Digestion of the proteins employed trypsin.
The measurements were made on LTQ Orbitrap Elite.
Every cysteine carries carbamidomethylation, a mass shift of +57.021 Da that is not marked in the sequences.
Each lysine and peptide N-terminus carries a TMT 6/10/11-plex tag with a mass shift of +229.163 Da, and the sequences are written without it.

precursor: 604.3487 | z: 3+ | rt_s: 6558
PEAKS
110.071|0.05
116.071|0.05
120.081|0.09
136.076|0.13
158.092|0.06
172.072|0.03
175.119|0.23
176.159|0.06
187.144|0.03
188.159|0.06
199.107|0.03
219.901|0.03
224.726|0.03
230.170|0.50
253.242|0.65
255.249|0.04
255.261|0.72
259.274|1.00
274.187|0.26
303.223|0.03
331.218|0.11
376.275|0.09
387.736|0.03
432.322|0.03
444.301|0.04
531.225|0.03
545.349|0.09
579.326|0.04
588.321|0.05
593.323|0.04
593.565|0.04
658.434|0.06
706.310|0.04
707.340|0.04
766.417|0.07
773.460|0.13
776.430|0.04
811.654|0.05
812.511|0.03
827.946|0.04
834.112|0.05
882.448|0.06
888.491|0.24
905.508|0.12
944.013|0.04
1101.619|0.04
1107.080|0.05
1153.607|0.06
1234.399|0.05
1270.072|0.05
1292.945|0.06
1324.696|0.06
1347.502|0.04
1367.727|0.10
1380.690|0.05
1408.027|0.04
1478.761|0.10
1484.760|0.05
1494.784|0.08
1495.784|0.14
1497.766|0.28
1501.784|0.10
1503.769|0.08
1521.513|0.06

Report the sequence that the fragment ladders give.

Precursor neutral mass is 1810.024 Da (m/z 604.3487, charge state 3+).

y series, C-terminal end first, starting from the mass of water plus a proton (19.018):
y1 175.119: +156.101 = R
y2 274.187: +99.068 = V
y? 1153.607: +879.420 = a gap, not read here
y? 1367.727: +214.120 = tentatively L/I + T, order unknown
Subtract the last y ion from the whole peptide (MH+): 443.30 = tentatively L/I + T, after taking off the terminal +229.16, order unknown

b series, read from the N-terminus, beginning at a proton (1.007):
b1 331.218: +330.211 = T with the terminal +229.16
b2 444.301: +113.083 = L/I
b3 545.349: +101.048 = T
b4 658.434: +113.085 = L/I
b5 773.460: +115.026 = D
b6 888.491: +115.031 = D

Joining the ladders at b 888.491 and y 274.187: 649.36 = a gap, not read here

These singly charged ions give only part of the sequence: TLTLDD<649.36>VR. Any L could be I.

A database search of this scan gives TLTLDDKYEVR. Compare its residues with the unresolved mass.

K(+229.16)YE accounts for the 649.36 gap (calc. 649.364).
Peptide mass: 1810.024 Da (calculated).

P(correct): 0.99
Peak assignments:
Y immonium 136.076
y1-NH3 158.092
y1 175.119
tag ion 230.170
y2 274.187
a1 303.223
b1 331.218
b2 444.301
b3 545.349
internal DDK 588.321
b4 658.434
b5 773.460
b6 888.491
y7 1153.607
y9 1367.727